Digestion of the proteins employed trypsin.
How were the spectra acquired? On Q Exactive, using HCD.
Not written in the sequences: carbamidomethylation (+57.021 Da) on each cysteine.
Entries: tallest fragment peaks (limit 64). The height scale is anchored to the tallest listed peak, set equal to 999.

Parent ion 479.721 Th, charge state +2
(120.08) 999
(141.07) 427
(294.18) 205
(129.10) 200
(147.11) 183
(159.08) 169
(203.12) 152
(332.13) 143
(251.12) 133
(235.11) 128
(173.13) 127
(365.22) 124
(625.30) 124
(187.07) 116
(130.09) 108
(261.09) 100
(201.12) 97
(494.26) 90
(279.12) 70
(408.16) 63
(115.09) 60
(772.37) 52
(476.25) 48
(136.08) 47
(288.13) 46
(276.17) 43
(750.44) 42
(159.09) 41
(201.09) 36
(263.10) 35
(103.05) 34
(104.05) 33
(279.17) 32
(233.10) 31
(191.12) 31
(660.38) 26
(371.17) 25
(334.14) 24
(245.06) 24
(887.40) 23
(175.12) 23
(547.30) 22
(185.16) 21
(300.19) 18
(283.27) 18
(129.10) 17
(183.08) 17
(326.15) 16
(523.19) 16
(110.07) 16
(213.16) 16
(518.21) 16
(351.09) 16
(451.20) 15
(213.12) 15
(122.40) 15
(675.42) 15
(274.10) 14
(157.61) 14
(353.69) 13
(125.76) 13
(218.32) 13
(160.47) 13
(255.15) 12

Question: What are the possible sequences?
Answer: ADFMEAFK
Confidence: very strong

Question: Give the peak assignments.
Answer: 147.11 (y1), 294.18 (y2), 365.22 (y3), 494.26 (y4), 625.30 (y5), 772.37 (y6), 887.40 (y7), 187.07 (b2), 334.14 (b3), 129.10 (y1-H2O), 130.09 (y1-NH3), 276.17 (y2-H2O), 476.25 (y4-H2O), 159.08 (a2), 183.08 (internal EA-H2O), 201.09 (internal EA), 233.10 (internal ME-CO), 235.11 (internal DF-CO), 251.12 (internal FM-CO), 261.09 (internal ME), 263.10 (internal DF), 279.12 (internal FM), 332.13 (internal MEA), 408.16 (internal FME), 523.19 (internal DFME), 104.05 (immonium M), 120.08 (immonium F)